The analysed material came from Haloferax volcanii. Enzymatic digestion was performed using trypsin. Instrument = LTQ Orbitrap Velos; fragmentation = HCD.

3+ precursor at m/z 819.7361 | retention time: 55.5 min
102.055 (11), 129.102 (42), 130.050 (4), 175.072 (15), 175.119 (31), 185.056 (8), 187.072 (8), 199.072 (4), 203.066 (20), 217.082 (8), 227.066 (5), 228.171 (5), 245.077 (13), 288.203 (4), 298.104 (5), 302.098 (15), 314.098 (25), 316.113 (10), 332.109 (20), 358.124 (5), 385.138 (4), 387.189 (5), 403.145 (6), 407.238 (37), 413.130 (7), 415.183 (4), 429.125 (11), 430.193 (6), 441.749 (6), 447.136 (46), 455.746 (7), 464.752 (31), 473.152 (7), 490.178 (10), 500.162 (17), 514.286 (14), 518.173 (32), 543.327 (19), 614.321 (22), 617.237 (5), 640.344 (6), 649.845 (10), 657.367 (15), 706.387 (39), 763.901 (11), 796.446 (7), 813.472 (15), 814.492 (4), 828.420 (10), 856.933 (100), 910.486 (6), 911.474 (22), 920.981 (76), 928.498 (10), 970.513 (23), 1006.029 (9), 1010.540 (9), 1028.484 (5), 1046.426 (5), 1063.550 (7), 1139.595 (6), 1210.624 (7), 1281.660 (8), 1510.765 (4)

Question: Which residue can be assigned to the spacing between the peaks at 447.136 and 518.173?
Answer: A residue mass of 71.037, that of alanine (A), matches the observed gap of 71.037.

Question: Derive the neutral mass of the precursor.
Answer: Result 2456.186 Da; calc: (m/z − 1.00728) × 3.

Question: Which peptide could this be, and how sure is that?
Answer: DSEDAVKGEDIAAEVN[Deamidated]RNPGTIR
Match confidence: 99%
Other candidates: none

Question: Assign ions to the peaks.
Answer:
856.93,y16^2
920.98,y17^2
447.14,b4
706.39,y13^2
407.24,y7^2
518.17,b5
464.75,y8^2
175.12,y1
314.10,b3-18
970.51,y18^2
911.47,y8-17
614.32,y11^2
332.11,b3
203.07,b2
543.33,y5
500.16,b5-18
175.07,a2
657.37,y6
302.10,internal GED
813.47,y7
514.29,y9^2
245.08,internal ED
763.90,y14^2
429.13,b4-18
102.06,Imm-E
649.85,y12^2
316.11,internal EDA
928.50,y8
490.18,a5
828.42,y15^2
1006.03,y19^2
1010.54,y9-17
185.06,b2-18
1281.66,y12-17
217.08,internal SE
187.07,internal DA
1210.62,y11-17
1063.55,y20^2
796.45,y7-17
455.75,y8-18^2
430.19,internal KGED
403.15,internal SEDA
910.49,y8-18
640.34,y6-17
1046.43,b10
298.10,internal EDA-18
228.17,internal VK
617.24,b6
227.07,internal ED-18
288.20,y2
199.07,internal SE-18
415.18,internal EDAV